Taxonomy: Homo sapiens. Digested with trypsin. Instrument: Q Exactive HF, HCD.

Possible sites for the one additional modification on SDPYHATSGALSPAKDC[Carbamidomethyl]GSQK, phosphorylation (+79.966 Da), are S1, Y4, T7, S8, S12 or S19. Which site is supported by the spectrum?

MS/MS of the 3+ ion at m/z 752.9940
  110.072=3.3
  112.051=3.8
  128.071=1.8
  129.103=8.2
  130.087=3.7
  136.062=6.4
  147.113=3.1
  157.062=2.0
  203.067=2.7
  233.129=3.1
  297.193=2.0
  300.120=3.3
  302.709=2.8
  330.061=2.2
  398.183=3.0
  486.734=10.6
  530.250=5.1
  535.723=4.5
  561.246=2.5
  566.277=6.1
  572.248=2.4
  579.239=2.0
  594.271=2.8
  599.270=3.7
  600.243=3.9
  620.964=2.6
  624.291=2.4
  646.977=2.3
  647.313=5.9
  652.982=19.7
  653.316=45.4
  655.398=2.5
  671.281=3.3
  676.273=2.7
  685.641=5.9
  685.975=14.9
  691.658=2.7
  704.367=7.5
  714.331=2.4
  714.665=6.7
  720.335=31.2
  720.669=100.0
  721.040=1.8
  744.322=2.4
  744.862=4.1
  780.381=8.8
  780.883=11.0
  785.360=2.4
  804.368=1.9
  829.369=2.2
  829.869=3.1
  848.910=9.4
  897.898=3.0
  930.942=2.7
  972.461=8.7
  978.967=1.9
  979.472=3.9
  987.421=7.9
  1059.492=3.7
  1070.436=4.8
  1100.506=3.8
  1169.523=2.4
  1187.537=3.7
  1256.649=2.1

S19, not S12, is consistent with y9^2 at 535.723, y9 at 1070.436 and b12 at 1187.537. S19 fits y9^2 at 535.723, b10 at 987.421 and y9 at 1070.436; the alternative, S8, fails to. A fit to y9^2 at 535.723, b10 at 987.421 and y9 at 1070.436 is obtained with S19 and not with T7. The modified site is S19, giving SDPYHATSGALSPAKDC[Carbamidomethyl]GS[Phospho]QK.

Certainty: very high
What each peak is: {"110.072": "imm H", "129.103": "y1-H2O", "130.087": "y1-NH3", "147.113": "y1", "203.067": "b2", "297.193": "internal-PAK", "300.120": "b3", "398.183": "internal-PYH", "486.734": "y9-H3PO4^2", "530.250": "y10-H3PO4^2", "535.723": "y9^2", "561.246": "y5-H3PO4", "572.248": "a5", "579.239": "y10^2", "594.271": "b12^2", "600.243": "b5", "671.281": "b6", "676.273": "y6-H3PO4", "685.641": "y19^3", "720.335": "parent-H3PO4^3", "744.862": "y15-H3PO4^2", "780.381": "y16-H3PO4^2", "780.883": "y16-H3PO4^2 13C", "804.368": "y7-H3PO4", "829.369": "y16^2", "829.869": "y16^2 13C", "848.910": "y17-H3PO4^2", "897.898": "y17^2", "972.461": "y9-H3PO4", "978.967": "y19-H3PO4^2", "979.472": "y19-H3PO4^2 13C", "987.421": "b10", "1059.492": "y10-H3PO4", "1070.436": "y9", "1100.506": "b11", "1169.523": "b12-H2O", "1187.537": "b12"}